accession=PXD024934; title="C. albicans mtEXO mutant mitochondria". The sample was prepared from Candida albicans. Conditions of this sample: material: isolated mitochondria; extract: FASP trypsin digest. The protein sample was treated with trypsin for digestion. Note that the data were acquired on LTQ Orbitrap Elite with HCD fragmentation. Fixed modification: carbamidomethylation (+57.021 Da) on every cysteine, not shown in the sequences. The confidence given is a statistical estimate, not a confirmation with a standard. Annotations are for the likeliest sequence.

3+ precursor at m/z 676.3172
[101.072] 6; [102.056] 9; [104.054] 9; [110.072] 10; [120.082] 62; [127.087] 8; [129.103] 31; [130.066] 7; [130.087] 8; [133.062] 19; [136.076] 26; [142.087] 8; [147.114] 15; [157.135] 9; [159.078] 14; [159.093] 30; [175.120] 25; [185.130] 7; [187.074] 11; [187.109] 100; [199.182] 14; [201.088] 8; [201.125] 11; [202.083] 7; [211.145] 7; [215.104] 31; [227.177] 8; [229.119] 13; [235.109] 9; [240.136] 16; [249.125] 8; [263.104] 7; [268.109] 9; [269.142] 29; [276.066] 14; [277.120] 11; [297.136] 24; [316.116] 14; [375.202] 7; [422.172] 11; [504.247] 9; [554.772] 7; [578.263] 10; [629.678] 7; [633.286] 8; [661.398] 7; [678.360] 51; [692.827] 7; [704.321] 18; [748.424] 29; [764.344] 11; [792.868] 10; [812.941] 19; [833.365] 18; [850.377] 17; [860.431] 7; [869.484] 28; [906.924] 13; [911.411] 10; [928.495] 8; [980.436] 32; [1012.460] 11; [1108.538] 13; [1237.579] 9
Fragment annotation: {"y1": 175.120, "y3": 375.202, "y4": 504.247, "y5": 633.286, "y6": 704.321, "y7": 833.365, "y8": 980.436, "y9": 1108.538, "y9^2+": 554.772, "y10": 1237.579, "y11^2+": 692.827, "y13^2+": 792.868, "y14^2+": 850.377, "y15^2+": 906.924, "b2": 215.104, "a2": 187.109, "internal DAE": 316.116, "immonium E": 102.056, "immonium F": 120.082}
Matches:
#1 DVIDAEFEKFEAEEAER [0.99]
Modified residues: none | Formula: C88H131N21O34 | Calculated monoisotopic mass: 2025.9167 Da | Intensity explained: 40% | Bond coverage: 13 of 16 | Taxon: Candida albicans | Order not shown by the fragments: D1-V2, A5-E6, A15-E16